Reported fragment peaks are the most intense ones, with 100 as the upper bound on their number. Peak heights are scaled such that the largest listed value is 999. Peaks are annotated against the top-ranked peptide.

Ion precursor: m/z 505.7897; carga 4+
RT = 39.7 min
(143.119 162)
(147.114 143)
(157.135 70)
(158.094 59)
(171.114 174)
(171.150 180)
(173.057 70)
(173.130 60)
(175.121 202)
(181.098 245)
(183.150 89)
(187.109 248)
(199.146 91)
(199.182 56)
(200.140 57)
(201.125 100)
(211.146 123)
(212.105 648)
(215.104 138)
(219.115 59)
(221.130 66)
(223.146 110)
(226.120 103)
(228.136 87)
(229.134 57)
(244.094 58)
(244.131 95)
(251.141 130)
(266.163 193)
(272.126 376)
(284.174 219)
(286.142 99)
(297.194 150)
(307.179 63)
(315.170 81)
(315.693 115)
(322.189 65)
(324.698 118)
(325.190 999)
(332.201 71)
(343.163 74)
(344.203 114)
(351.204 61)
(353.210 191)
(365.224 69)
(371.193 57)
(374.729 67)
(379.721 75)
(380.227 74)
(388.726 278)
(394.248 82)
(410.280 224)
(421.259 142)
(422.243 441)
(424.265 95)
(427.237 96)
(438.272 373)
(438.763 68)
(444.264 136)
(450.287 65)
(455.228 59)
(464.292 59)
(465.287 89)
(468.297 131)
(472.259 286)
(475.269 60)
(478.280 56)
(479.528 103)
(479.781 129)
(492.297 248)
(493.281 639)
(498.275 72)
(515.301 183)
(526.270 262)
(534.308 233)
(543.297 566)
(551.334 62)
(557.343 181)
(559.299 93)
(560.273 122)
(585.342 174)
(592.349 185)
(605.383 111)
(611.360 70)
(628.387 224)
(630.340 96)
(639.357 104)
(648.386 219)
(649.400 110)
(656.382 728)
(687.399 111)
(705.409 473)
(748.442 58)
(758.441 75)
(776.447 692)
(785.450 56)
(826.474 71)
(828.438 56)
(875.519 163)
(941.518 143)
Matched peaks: -
Potential peptides: no reliable match

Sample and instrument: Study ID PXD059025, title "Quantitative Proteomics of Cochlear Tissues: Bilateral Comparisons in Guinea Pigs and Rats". Species listed for the study: Rattus norvegicus and Cavia porcellus. Sample details: run type: fraction series; material: cochlea (whole tissue); health: healthy; extract: SDS-PAGE in-gel trypsin digest; fraction: gel slice 4. Proteins were subjected to digestion with trypsin. How were the spectra acquired? On Q Exactive, using HCD.